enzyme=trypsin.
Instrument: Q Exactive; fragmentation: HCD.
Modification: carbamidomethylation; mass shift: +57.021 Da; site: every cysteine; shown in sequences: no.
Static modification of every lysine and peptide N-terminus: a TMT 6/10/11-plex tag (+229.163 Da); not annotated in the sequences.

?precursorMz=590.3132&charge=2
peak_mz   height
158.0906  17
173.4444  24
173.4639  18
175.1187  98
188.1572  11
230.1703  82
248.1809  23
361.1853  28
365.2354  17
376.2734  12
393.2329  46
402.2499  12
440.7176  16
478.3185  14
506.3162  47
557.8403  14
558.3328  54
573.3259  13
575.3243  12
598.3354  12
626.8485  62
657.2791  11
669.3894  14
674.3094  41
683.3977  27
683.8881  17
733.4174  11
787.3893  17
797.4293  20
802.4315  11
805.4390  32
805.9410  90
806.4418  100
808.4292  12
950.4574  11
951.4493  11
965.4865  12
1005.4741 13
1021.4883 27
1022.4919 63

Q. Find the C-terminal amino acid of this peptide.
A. R = arginine.

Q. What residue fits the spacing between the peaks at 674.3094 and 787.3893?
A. A residue mass of 113.0841, that of leucine or isoleucine (L/I), matches the observed gap of 113.0799.

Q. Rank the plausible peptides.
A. YIPSEGER (0.98)

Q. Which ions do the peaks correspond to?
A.
y1-NH3 158.0906
y1 175.1187
cleaved tag 230.1703
y3 361.1853
a1 365.2354
b1 393.2329
a2 478.3185
b2 506.3162
y6-NH3 657.2791
y6 674.3094
y7 787.3893

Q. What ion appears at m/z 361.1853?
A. The ion observed at m/z 361.1853 is y3. It represents the last 3 residues (GER), charge 1+.